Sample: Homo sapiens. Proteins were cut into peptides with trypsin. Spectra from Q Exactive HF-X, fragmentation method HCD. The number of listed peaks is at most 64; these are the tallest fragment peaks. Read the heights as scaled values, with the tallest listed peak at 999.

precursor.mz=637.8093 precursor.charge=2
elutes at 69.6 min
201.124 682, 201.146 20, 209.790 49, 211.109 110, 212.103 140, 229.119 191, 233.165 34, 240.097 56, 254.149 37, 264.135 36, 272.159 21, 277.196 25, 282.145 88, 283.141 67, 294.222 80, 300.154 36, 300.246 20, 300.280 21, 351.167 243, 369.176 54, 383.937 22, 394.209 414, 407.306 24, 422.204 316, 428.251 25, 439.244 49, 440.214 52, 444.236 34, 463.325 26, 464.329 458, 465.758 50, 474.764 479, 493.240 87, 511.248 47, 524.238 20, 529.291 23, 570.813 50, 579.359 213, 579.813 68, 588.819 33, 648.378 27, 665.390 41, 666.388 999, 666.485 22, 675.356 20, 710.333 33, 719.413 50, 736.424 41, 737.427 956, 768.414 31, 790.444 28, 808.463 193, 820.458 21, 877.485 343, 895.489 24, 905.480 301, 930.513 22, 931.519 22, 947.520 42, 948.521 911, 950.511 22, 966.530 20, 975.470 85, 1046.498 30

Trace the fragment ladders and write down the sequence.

The precursor is at m/z 637.8093, its charge is 2+, and its neutral mass is 1273.604 Da.

Start at 19.018 (water plus a proton) and follow the y series from the C-terminus:
y ion 294.222: +275.204 = an unread stretch
y ion 407.306: +113.084 = L/I
y ion 464.329: +57.023 = G
y ion 579.359: +115.030 = D
y ion 666.388: +87.029 = S
y ion 737.427: +71.039 = A
y ion 808.463: +71.036 = A
y ion 975.470: +167.007 = S(+79.97)
y ion 1046.498: +71.028 = A
The gap from the last y ion to the whole peptide (MH+) is 228.11, which corresponds to a mass that would fit D + L/I, or E + V

Stepping through the b ions from the N-terminus, beginning from a proton (1.007):
b2 229.119: +228.112 = a mass that would fit D + L/I, or E + V, or M + P
b3 300.154: +71.035 = A

These singly charged ions give only part of the sequence: [gap 228.112]AS[+79.9663]AASDGL[gap 275.204]. Each L may be isoleucine.

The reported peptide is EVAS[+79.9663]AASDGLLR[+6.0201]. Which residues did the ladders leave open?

228.112 = EV (calculated 228.111)
275.204 = LR[+6.0201] (calculated 275.205)
The peptide's calculated mass is 1273.601 Da.

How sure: 0.99
Peak annotations: y6 666.388; y7 737.427; y10-H3PO4 948.521; a2 201.124; y10-H3PO4++ 474.764; y4 464.329; y9-H3PO4 877.485; y5 579.359; y8 808.463; b2 229.119; b2-H2O 211.109; b3-H2O 282.145; y9 975.470; y2 294.222; b4-H3PO4 369.176; b5-H3PO4 440.214; y7-H2O 719.413; y9-H3PO4++ 439.244; b6-H3PO4 511.248; b3 300.154; precursor-H3PO4++ 588.819; y10 1046.498; y6-H2O 648.378; y2-NH3 277.196; y3 407.306; a3 272.159